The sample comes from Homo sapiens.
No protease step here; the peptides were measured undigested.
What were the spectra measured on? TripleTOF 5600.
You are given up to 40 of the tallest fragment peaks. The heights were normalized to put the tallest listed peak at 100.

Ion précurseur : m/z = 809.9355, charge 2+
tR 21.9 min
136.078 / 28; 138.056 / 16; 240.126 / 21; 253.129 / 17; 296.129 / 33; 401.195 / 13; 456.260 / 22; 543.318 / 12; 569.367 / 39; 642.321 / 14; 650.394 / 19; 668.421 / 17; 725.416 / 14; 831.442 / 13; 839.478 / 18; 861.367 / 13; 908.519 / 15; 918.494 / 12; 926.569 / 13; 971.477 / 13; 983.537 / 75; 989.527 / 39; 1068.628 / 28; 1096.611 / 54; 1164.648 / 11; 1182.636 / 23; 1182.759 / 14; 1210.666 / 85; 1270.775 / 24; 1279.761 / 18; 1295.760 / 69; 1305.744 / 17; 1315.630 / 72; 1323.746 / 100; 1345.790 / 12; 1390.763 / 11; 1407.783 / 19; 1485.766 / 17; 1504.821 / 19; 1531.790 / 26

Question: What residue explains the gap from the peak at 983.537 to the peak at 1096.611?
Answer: The difference is 113.074, which corresponds to leucine or isoleucine (L/I), residue mass 113.084.

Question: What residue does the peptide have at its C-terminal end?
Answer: Asparagine (N).

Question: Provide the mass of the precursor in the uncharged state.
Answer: By the relation M = (m/z − 1.00728) × 2, M is 1617.856 Da.

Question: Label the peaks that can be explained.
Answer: 136.078: immonium Y, 296.129: y2, 456.260: b4, 650.394: b6-H2O, 668.421: b6, 839.478: b8, 908.519: b9-H2O, 983.537: b10, 1068.628: a11, 1096.611: b11, 1210.666: b12, 1295.760: a13, 1305.744: b13-H2O, 1323.746: b13, 1390.763: y13

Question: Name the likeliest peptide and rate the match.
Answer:
- EVARIVGNSGLNIYN, probability 99%

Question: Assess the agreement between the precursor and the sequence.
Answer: Error +5.5 ppm vs. calculated m/z 809.9310.